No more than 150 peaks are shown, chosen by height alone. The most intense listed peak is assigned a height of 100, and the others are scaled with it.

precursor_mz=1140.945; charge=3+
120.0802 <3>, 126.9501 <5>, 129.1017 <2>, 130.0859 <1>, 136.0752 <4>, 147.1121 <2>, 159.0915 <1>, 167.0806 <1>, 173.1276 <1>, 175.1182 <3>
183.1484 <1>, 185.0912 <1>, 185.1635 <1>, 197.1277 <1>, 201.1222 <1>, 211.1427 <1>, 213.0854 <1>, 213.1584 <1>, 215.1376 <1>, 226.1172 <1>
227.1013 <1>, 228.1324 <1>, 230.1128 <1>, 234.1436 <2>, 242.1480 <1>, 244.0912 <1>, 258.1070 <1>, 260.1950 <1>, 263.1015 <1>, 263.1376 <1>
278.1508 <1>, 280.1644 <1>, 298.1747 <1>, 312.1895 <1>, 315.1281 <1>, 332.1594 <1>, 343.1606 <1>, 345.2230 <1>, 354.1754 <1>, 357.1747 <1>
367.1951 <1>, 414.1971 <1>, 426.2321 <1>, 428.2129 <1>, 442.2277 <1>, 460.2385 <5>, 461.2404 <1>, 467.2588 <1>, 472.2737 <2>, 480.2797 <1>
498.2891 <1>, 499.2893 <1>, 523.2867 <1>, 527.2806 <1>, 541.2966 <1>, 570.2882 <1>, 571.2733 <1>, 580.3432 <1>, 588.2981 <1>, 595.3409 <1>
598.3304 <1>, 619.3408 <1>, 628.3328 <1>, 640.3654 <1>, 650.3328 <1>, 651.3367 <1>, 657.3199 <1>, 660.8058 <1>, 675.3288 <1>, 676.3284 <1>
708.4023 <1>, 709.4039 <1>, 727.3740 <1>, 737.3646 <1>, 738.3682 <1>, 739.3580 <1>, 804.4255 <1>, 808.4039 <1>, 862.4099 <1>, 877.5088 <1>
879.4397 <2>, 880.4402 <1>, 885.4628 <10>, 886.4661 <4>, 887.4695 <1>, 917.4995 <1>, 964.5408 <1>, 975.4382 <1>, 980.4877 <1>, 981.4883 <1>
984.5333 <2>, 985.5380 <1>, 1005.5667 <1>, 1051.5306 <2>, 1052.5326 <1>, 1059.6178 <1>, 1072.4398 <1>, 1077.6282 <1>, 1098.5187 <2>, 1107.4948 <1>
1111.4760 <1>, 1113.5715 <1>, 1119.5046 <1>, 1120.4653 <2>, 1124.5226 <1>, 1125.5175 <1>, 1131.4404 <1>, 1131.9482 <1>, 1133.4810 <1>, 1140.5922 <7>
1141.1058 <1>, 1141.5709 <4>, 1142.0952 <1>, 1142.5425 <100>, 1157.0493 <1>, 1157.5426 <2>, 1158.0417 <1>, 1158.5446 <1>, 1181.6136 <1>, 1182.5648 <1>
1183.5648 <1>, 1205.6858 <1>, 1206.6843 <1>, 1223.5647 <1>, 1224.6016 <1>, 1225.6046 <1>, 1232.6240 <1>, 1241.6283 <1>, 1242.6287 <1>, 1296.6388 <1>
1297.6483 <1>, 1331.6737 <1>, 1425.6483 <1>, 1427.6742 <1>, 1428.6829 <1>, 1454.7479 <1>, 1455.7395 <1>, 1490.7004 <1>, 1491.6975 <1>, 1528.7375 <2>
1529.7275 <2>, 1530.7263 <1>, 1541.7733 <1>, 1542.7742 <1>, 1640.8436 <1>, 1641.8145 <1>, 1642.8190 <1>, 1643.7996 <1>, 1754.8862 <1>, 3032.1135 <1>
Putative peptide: SLPSLPQQLIQPLTTYVSGGVQEVPLSQPESK [99%]
Mods: none | Elemental formula: C153H250N38O50 | Backbone bonds with an ion: 19 of 31 | Protein match: Collagen alpha-3(VI) chain (Col6a3, E9PWQ3) | Neutral mass: 3419.813 Da | Stretches of unproven order: S1-L2, S4-L5, Q7-L9, P12-Y16, G19-V21, P25-L26, P29-E30
Peak labels:
- y1-H2O, 129.1017
- y1-NH3, 130.0859
- imm Y, 136.0752
- y1, 147.1121
- a2, 173.1276
- b2, 201.1222
- y2, 234.1436
- b3-H2O, 280.1644
- b3, 298.1747
- PLT internal, 312.1895
- PQQ internal, 354.1754
- VQE internal, 357.1747
- b4-H2O, 367.1951
- GVQE internal, 414.1971
- SLPQ internal, 426.2321
- y4-H2O, 442.2277
- y4, 460.2385
- y4 M+1, 461.2404
- LPQQ internal, 467.2588
- b5-H2O, 480.2797
- b5, 498.2891
- PSLPQ internal, 523.2867
- y5-H2O, 570.2882
- y5-NH3, 571.2733
- PQQLI internal, 580.3432
- y5, 588.2981
- b6, 595.3409
- y6-H2O, 657.3199
- y6, 675.3288
- y6 M+1, 676.3284
- PQQLIQ internal, 708.4023
- PQQLIQ internal M+1, 709.4039
- y8, 885.4628
- y8 M+1, 886.4661
- y8 M+2, 887.4695
- b9, 964.5408
- y9, 984.5333
- y9 M+1, 985.5380
- y20-NH3(2+), 1051.5306
- b10-H2O, 1059.6178
- b10, 1077.6282
- y10, 1113.5715
- b11, 1205.6858
- b11 M+1, 1206.6843
- y11-NH3, 1224.6016
- y11-NH3 M+1, 1225.6046
- y11, 1241.6283
- y11 M+1, 1242.6287
- y14, 1454.7479
- y14 M+1, 1455.7395
- y15, 1541.7733
- y15 M+1, 1542.7742
- y16, 1640.8436

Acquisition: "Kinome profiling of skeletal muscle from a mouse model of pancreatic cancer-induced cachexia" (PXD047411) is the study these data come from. Source species: Mus musculus. Recorded for this sample: strain: C57BL/6J; material: quadriceps muscle; extract: multiplexed kinase inhibitor bead enrichment. Cleavage enzyme: trypsin. How were the spectra acquired? On Q Exactive HF, using HCD.